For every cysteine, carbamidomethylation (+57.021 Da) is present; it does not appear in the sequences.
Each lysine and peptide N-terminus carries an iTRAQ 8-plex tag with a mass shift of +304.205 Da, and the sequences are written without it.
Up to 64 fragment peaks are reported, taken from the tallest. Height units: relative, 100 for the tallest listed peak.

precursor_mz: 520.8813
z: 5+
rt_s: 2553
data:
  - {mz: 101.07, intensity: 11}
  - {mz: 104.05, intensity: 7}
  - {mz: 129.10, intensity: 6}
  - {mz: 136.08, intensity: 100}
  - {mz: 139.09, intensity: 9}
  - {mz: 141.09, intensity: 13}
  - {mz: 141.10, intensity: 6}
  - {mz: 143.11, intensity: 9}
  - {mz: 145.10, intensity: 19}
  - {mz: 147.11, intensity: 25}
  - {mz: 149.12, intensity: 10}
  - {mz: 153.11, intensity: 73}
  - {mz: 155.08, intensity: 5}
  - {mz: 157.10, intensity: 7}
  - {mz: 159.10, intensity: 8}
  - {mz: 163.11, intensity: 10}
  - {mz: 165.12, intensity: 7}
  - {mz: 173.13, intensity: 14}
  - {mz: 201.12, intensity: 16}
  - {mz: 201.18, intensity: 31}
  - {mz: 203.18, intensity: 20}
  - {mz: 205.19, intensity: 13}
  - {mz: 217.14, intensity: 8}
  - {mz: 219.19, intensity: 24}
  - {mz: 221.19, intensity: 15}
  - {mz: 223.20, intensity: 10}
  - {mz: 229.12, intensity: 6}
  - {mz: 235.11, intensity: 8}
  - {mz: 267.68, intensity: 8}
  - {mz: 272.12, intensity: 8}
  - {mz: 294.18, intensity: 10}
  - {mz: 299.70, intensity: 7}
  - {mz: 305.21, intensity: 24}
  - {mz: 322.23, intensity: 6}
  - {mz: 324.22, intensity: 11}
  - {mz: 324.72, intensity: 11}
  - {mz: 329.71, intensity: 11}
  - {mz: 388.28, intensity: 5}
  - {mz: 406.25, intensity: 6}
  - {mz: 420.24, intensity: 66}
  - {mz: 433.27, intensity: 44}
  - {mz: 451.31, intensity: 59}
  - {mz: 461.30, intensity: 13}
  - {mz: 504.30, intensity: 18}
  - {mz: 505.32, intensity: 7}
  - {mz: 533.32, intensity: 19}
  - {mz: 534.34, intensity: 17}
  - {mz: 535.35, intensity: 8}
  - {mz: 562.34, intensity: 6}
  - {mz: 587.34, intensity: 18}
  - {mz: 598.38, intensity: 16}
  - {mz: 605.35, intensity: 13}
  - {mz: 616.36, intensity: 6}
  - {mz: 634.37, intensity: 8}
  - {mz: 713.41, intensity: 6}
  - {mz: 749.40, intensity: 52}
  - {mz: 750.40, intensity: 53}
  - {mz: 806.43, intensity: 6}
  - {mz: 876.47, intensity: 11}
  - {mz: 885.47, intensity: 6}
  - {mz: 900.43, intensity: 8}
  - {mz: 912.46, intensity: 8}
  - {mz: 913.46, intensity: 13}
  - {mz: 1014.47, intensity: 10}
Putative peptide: QATVGDINTERPGMLDFK (prob. 0.99)
Modified residues: only the fixed ones; Matched intensity: 28%; Bonds covered: 10 of 17; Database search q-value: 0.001; Species: Capra hircus; Order not shown by the fragments: V4-D6, T9-E10, R11-L15
Peak identities:
ion	m/z
Q immonium	101.07
M immonium	104.05
VGD internal	272.12
y2++	299.70
intact tag	305.21
b1	433.27
y1	451.31
b2	504.30
b3-H2O	587.34
y2	598.38
b3	605.35
y8++	634.37
y3	713.41
y10++	749.40
y11++	806.43
b6	876.47

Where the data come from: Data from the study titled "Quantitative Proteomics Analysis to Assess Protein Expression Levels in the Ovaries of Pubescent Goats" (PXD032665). Organism of origin: Capra hircus. Sample conditions: strain: Anhui white goat; material: ovary; itraq mix: prepubertal and pubertal ovaries. The protease here was trypsin. Spectra from Q Exactive HF.